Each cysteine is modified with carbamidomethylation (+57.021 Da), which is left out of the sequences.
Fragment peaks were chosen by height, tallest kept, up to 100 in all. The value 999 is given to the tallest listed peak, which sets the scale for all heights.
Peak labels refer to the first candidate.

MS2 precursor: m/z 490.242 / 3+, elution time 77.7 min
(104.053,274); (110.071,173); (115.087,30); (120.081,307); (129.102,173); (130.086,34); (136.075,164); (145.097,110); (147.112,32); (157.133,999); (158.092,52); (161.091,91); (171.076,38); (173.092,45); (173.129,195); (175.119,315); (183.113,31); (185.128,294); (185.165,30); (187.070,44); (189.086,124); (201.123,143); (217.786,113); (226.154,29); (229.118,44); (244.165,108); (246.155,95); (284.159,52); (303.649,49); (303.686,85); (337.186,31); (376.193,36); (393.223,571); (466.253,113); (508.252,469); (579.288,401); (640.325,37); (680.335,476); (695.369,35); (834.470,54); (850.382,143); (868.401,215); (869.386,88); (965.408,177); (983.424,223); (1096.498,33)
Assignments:
y1	175.119
y2	246.155
y3	393.223
y4	508.252
y5	579.288
y6	680.335
y8	868.401
y9	983.424
y10	1096.498
b2	185.128
y1-NH3	158.092
y3-NH3	376.193
y8-H2O	850.382
y9-H2O	965.408
b7-H2O	640.325
a2	157.133
internal TA-CO	145.097
internal TS-CO	161.091
internal TS-H2O	171.076
internal TA	173.092
internal SI-CO	173.129
internal SI-H2O	183.113
internal AD	187.070
internal TS	189.086
internal SI	201.123
internal ID	229.118
imm(M)	104.053
imm(F)	120.081
Candidates, best first:
1. AITSIDGMTADFAR	0.99
PTMs: none | Bonds covered: 10 of 13 | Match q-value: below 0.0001 | From protein: GMP synthase [glutamine-hydrolyzing] (guaA, Q8DU81) | Position in protein: 466-479 | Organism: Streptococcus mutans

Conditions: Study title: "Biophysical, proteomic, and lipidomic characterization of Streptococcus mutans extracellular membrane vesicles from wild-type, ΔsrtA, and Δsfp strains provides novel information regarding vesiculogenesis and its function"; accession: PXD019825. Taxonomy: Streptococcus mutans serotype C. Conditions of this sample: material: cytoplasmic membrane; medium: Terleckyj defined medium; genotype: wild type. The digest was prepared with trypsin. The experiment used Q Exactive HF as its mass spectrometer.